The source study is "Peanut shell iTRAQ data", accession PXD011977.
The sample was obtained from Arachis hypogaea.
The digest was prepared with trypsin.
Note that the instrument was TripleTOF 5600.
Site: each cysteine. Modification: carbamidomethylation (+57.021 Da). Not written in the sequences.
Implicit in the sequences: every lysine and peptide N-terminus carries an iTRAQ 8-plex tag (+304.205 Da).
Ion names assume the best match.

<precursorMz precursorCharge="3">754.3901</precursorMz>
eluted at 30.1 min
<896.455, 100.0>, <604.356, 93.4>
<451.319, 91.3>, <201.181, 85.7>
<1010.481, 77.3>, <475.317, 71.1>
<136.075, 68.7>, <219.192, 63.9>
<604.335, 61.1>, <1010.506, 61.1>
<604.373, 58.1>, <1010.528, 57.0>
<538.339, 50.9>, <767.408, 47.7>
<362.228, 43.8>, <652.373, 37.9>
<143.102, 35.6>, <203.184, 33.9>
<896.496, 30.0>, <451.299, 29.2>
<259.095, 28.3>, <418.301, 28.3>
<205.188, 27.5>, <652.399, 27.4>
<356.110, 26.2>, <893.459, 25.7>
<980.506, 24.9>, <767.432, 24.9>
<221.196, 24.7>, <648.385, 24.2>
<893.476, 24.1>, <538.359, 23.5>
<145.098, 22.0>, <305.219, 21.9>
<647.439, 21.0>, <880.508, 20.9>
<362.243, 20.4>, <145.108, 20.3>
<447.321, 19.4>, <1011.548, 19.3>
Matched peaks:
y1 +K 451.319
y2 +S 538.359
y3 +N 652.399
y5 +DL 880.508
b1 +G 362.228
b2 +L 475.317
b3 +E 604.356
b4 +Y 767.432
b5 +E 896.455
b6 +N 1010.506
a2 447.321
immonium Y 136.075
Proposed peptide: GLEYENIEEDLNSK 99%
Mods: only the fixed ones | Elemental formula: C84[13C]14H157N23[15N]2O35 | Calculated mass: 2260.1684 Da | Error: -8.8 ppm | Neutral mass: 2260.148 Da